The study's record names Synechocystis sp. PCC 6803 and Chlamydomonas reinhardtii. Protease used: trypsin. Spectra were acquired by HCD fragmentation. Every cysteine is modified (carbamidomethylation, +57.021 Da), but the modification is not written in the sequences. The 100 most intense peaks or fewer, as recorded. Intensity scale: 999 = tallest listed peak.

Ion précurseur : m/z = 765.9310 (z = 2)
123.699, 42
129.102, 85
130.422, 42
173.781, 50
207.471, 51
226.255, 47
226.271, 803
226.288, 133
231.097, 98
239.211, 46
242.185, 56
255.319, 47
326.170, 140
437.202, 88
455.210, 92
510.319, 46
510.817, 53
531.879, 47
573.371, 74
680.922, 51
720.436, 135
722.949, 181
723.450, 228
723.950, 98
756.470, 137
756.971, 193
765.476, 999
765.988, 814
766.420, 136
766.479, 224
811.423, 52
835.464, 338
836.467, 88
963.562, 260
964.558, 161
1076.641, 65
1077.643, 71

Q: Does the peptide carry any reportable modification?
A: Yes, it bears cyclisation to pyroglutamate on the N-terminus.

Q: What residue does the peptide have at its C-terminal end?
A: R, arginine.

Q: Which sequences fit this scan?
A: (-17.03)-QITEIKDFLLTAR
Probability correct: 0.99

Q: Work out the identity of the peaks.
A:
m/z 573.371: y5
m/z 720.436: y6
m/z 835.464: y7
m/z 963.562: y8
m/z 1076.641: y9
m/z 326.170: b3
m/z 455.210: b4
m/z 811.423: b7
m/z 437.202: b4-H2O
m/z 836.467: y7 13C
m/z 964.558: y8 13C
m/z 1077.643: y9 13C

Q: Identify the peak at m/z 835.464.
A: The m/z 835.464 peak is y7, meaning the last 7 residues (DFLLTAR), charge 1+.

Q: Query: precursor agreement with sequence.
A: The theoretical m/z is 765.9299, which gives an error of +1.4 ppm.

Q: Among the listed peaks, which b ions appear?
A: b3, b4 and b7.